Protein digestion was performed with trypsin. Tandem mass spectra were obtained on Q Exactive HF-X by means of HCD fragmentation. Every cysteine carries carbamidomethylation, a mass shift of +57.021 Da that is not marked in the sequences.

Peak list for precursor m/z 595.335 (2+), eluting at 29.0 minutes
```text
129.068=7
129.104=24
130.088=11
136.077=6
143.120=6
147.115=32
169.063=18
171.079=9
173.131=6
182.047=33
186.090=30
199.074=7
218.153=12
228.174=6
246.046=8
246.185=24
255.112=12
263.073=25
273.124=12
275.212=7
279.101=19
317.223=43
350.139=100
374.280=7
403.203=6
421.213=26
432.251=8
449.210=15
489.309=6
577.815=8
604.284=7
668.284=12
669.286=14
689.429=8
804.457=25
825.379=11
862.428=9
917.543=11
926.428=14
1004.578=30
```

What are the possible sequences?
GQSIDTVDVKK (confident)

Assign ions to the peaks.
y1	147.115
y9	1004.578
b2	186.090
y7	804.457
y1-H2O	129.104
b2-NH3	169.063
b3	273.124
b3-H2O	255.112
y1-NH3	130.088
y8	917.543
y6	689.429
y2	275.212
y3	374.280
y4	489.309

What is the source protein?
Heme ABC transporter ATP-binding protein (CKN69_12510, A0A2R8A253, Carnobacterium divergens), residues 219 to 229; number of other genes with the same peptide: 1.

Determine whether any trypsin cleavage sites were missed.
Missed cleavages: 1; C-terminal to K10.

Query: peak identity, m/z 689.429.
m/z 689.429: y6, the last 6 residues (TVDVKK), charge 1+.

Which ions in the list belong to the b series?
b2 and b3.